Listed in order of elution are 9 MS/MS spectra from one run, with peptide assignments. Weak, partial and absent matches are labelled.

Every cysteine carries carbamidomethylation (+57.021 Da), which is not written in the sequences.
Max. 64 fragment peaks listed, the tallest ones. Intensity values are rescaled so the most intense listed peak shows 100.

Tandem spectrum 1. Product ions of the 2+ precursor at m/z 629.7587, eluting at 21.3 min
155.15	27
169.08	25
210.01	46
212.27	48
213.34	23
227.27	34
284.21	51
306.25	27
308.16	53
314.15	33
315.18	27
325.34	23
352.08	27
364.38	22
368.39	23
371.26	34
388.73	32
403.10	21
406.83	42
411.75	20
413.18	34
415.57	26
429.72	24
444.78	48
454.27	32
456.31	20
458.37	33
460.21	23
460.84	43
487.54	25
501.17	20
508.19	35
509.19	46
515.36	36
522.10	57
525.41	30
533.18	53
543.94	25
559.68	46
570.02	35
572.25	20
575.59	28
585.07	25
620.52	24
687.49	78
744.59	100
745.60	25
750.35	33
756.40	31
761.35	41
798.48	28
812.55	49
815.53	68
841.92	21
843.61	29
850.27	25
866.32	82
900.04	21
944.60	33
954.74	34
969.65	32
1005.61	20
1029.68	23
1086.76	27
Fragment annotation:
ion	m/z
y6	687.49
y7	744.59
y8	815.53
y9	944.60
b5	515.36
y3-H2O	325.34
y8-NH3	798.48
b6 or y5	572.25
y7 isotope	745.60
Best candidate: CGPEAGDDNPAR (tentative)

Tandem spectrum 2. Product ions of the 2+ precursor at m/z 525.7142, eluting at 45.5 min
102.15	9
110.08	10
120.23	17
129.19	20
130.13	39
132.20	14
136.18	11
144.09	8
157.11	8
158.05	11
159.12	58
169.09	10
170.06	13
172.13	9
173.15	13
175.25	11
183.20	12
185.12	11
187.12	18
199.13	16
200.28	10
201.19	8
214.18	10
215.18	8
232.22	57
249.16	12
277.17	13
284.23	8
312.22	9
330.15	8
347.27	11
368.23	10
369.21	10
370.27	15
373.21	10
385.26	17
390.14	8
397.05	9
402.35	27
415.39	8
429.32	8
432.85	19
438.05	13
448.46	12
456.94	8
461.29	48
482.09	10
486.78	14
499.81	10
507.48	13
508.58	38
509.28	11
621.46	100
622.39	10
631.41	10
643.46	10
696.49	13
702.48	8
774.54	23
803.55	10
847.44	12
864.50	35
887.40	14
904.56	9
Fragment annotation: nothing assigned
Best candidate: not identified

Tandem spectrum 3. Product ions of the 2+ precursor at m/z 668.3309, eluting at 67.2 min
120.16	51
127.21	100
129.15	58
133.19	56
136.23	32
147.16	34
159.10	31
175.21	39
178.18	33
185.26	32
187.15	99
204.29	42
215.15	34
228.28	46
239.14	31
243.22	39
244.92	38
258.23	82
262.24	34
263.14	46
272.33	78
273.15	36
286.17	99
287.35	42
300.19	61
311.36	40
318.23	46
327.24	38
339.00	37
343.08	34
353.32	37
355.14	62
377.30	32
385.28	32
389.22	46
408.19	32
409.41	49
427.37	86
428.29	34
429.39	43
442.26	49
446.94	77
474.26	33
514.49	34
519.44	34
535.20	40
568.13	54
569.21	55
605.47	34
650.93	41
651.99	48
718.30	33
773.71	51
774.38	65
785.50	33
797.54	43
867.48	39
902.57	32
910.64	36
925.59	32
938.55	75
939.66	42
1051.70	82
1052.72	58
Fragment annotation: nothing assigned
Best candidate: no peptide assigned

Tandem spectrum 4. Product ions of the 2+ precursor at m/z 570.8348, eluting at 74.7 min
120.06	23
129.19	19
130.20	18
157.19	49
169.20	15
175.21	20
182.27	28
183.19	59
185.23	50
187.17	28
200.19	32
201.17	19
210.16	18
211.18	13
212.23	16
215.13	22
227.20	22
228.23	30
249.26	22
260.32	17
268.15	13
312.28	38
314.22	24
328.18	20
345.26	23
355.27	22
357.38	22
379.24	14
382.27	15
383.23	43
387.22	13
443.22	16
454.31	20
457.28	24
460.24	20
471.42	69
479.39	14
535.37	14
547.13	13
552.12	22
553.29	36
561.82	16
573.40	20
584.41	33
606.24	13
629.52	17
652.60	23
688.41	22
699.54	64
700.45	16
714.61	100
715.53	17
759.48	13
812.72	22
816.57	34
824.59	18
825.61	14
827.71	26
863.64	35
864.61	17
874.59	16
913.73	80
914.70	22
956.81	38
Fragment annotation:
ion	m/z
y2	260.32
y4	471.42
y5	584.41
y6	699.54
y7	812.72
y8	913.73
b2	228.23
y1-H2O	129.19
b2-H2O	210.16
b3-NH3	312.28
a2	200.19
p-H2O++	561.82
y6 isotope	700.45
y8 isotope	914.70
Best candidate: QVTIDLPNLK (good)
Monoisotopic mass: 1139.6550 Da; Residues whose order the peaks leave open: Q1-V2, P7-N8, L9-K10

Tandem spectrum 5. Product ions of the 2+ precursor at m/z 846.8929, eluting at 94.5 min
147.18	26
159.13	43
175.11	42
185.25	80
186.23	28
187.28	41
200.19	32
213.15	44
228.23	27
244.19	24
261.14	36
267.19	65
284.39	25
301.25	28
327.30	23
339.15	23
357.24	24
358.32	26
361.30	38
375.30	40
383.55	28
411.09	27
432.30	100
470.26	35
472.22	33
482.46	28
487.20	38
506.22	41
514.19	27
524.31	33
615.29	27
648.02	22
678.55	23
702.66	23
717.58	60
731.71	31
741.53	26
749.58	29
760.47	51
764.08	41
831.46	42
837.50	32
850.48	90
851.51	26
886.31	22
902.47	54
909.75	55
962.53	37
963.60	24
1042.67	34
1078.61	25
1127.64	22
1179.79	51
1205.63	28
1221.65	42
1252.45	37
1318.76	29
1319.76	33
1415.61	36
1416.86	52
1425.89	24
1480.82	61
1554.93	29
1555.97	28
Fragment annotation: nothing assigned
Best candidate: not identified

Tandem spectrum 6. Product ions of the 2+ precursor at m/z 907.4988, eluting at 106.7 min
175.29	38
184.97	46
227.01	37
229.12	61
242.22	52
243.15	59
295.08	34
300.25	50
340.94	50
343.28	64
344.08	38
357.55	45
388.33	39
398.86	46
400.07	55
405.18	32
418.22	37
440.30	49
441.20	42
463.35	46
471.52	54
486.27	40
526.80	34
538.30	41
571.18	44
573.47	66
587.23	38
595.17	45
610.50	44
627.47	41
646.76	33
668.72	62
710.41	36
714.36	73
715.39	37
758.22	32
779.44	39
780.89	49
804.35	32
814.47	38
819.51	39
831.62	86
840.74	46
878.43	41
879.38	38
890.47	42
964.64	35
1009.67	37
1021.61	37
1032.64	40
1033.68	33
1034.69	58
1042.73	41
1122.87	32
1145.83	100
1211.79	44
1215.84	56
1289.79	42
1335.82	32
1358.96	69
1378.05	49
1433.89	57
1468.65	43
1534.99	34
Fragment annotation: nothing assigned
Best candidate: unknown

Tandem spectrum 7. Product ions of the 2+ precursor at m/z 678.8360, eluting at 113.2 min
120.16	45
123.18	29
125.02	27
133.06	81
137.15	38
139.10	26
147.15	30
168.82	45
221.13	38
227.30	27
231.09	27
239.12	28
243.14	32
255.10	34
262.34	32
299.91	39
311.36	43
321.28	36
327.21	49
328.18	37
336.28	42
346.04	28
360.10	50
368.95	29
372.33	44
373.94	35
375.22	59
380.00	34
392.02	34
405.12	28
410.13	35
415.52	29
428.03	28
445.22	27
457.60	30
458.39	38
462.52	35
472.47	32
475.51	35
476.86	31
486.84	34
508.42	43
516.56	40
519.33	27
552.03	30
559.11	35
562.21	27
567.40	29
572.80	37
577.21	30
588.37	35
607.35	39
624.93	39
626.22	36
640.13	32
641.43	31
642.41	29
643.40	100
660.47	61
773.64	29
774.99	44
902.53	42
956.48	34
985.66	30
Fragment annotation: nothing assigned
Best candidate: unidentified

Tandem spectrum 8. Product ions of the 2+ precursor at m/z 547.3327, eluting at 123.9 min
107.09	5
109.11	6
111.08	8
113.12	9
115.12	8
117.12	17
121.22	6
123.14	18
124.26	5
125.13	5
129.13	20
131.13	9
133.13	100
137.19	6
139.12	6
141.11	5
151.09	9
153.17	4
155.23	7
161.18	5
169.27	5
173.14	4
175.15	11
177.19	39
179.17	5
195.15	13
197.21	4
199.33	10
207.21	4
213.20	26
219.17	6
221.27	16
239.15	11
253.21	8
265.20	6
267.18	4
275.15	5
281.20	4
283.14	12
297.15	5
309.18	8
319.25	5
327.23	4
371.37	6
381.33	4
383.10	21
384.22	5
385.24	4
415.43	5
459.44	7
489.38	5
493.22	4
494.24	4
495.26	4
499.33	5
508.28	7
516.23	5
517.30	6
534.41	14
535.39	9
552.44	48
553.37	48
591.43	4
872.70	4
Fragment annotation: nothing assigned
Best candidate: not identified

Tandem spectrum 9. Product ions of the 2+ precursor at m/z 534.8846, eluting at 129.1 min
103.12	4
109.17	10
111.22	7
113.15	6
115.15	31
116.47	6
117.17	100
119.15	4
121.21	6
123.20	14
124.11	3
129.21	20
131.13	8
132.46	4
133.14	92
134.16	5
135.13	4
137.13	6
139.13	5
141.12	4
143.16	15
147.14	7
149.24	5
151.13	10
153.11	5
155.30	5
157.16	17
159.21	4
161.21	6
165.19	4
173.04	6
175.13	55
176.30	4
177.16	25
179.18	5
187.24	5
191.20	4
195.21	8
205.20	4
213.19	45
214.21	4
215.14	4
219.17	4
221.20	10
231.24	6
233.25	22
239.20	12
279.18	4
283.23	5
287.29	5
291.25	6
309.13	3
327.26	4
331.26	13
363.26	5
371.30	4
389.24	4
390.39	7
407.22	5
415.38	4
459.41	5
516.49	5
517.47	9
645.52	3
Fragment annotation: nothing assigned
Best candidate: no confident match

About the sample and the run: Biological source: Deinococcus radiodurans R1 = ATCC 13939 = DSM 20539. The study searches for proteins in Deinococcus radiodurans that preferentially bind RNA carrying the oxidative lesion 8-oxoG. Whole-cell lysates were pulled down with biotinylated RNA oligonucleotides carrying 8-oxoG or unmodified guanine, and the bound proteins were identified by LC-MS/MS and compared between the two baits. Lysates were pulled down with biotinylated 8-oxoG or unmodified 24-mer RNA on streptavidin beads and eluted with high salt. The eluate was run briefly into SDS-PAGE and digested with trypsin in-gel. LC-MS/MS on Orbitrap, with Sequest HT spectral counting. Conditions of this sample: strain: R1 (ATCC 13939); material: whole-cell lysate; genotype: wild type; treatment: 8-oxoG-modified RNA bait; medium: TGY; time: harvested at OD600 0.8; extract: RNA affinity pull-down eluate. For digestion, trypsin was used. The method of fragmentation was HCD. Fragment tolerance: 0.5 m/z.